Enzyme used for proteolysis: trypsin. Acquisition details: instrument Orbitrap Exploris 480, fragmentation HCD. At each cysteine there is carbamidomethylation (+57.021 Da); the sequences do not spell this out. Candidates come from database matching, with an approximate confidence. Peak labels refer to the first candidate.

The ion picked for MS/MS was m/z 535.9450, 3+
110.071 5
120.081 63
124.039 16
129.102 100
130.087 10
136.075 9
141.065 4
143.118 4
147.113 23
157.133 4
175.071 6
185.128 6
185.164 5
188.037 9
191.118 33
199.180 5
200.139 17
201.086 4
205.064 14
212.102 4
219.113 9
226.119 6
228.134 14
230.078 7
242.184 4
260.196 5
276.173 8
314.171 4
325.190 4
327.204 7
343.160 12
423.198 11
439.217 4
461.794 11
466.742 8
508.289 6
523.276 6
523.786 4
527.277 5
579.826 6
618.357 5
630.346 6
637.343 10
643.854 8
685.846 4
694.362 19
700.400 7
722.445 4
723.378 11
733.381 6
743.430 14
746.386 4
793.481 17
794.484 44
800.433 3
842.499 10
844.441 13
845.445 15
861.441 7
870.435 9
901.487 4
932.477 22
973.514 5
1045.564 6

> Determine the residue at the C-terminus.
Residue: lysine (K).

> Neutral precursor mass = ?
M = (m/z − 1.00728) × 3 = 1604.813 Da.

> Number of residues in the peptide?
Its length is 14 residues.

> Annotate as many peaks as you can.
120.081: immonium F, 129.102: y1-H2O, 130.087: y1-NH3, 147.113: y1, 191.118: a2, 219.113: b2, 343.160: internal NDL, 466.742: y8 2+, 579.826: y10 2+, 618.357: y5, 637.343: y11 2+, 685.846: y12-NH3 2+, 694.362: y12 2+, 733.381: y6, 861.441: y7, 932.477: y8, 1045.564: y9

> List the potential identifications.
{"AFNDLIAQDSRVEK": 0.99}

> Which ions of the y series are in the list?
y1, y5, y6, y7, y8, y9, y10, y11 and y12.

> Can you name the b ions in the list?
b2.